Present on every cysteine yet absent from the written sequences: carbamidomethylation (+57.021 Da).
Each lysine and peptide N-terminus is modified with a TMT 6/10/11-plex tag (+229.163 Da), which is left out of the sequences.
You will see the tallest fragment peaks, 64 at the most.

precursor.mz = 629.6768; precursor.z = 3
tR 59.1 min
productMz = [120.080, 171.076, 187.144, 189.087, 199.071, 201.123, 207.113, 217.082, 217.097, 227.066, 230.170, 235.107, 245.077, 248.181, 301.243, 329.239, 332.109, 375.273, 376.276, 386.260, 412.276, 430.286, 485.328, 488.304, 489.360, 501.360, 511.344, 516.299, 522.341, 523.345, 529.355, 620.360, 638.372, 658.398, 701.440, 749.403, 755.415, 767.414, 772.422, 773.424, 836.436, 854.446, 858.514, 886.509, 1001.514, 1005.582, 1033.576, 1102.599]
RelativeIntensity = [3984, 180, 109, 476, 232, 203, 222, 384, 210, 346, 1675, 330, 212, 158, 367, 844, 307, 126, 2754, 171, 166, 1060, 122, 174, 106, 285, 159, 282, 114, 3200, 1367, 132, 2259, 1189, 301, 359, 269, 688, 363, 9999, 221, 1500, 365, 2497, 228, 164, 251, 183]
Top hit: VTVEDLFSEDFK
How sure: very strong
Chemical formula: C81[13C]8H137N15[15N]2O27
Calculated monoisotopic mass: 1886.0079 Da
Mass error: +0.4 ppm
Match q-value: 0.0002
Precursor neutral mass: 1886.009 Da
Order taken from the database: none
Fragment ions: 773.424: b5 | 120.080: imm. F | 523.345: y2 | 376.276: y1 | 886.509: b6 | 638.372: y3 | 230.170: tag ion | 854.446: y5 | 529.355: b3 | 658.398: b4 | 430.286: b2 | 329.239: b1 | 767.414: y4 | 189.087: int SE-CO | 217.082: int SE | 301.243: a1 | 858.514: a6 | 749.403: y4-H2O | 227.066: int ED-H2O | 235.107: int FS | 332.109: int SED | 501.360: a3 | 755.415: b5-H2O | 1033.576: b7 | 199.071: int SE-H2O | 1001.514: y6 | 207.113: int FS-CO | 836.436: y5-H2O | 245.077: int ED | 217.097: int FS-H2O | 201.123: int TV | 1102.599: b8-H2O | 412.276: b2-H2O | 1005.582: a7 | 511.344: b3-H2O | 620.360: y3-H2O

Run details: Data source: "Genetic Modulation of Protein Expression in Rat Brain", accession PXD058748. Species: Rattus norvegicus. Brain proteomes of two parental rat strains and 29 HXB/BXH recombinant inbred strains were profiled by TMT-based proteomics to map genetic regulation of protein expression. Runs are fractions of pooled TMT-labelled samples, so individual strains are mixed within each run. The sample: material: whole brain. The protein sample was treated with trypsin for digestion. The peptide ions were fragmented by HCD; the mass spectrometer was Orbitrap Fusion.